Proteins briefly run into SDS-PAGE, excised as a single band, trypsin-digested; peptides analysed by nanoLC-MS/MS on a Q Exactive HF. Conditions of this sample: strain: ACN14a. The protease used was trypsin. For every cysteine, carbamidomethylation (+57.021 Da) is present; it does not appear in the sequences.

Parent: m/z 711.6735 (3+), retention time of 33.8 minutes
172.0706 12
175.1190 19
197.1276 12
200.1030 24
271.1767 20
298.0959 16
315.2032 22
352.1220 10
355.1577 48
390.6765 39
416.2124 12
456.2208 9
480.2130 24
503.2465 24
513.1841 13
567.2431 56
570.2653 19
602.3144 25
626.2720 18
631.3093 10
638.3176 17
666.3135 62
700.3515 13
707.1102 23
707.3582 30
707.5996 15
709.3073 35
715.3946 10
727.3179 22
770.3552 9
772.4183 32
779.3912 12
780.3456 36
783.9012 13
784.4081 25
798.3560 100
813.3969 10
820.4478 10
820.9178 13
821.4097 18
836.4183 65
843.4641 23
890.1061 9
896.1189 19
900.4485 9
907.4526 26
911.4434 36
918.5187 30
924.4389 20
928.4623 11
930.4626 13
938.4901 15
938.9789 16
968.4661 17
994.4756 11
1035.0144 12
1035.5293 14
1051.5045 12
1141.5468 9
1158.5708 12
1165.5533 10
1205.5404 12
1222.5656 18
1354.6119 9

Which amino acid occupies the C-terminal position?
It is lysine (K).

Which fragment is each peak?
y(4) at 480.2130 | y(5) +S at 567.2431 | y(6) +V at 666.3135 | y(7) +I at 779.3912 | y(8) +G at 836.4183 | y(9) +A at 907.4526 | y(10) +S at 994.4756 | y(11) +G at 1051.5045 | y(12) +N at 1165.5533 | y(13) +G at 1222.5656 | b(2) +HC at 298.0959 | b(5) +AGS at 513.1841 | b(6) +L at 626.2720 | b(7) +T at 727.3179 | b(8) +A at 798.3560 | b(9) +I at 911.4434 | b(9)^2 at 456.2208 | b(10) +G at 968.4661 | b(12)^2 +NG at 570.2653 | b(15) +SAG at 1354.6119 | b(17)^2 +IV at 783.9012 | y(4)-CH4SO at 416.2124 | y(5)-CH4SO at 503.2465 | y(6)-CH4SO at 602.3144 | y(7)-CH4SO at 715.3946 | y(8)-CH4SO at 772.4183 | y(13)-CH4SO at 1158.5708 | y(13)-NH3 at 1205.5404 | b(7)-H2O at 709.3073 | b(7)-H2O^2 at 355.1577 | b(8)-H2O at 780.3456 | b(8)-H2O^2 at 390.6765 | a(8) at 770.3552 | int. GN at 172.0706

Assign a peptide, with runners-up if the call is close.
{"HCAGSLTAIGNGSAGIVSGM(+15.99)EK": "confident, 99%"}

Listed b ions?
b2, b5, b6, b7, b8, b9, b10, b12, b15 and b17.

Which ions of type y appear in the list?
y4, y5, y6, y7, y8, y9, y10, y11, y12 and y13.

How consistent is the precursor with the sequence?
The error is -0.2 ppm, given a calculated m/z of 711.6736.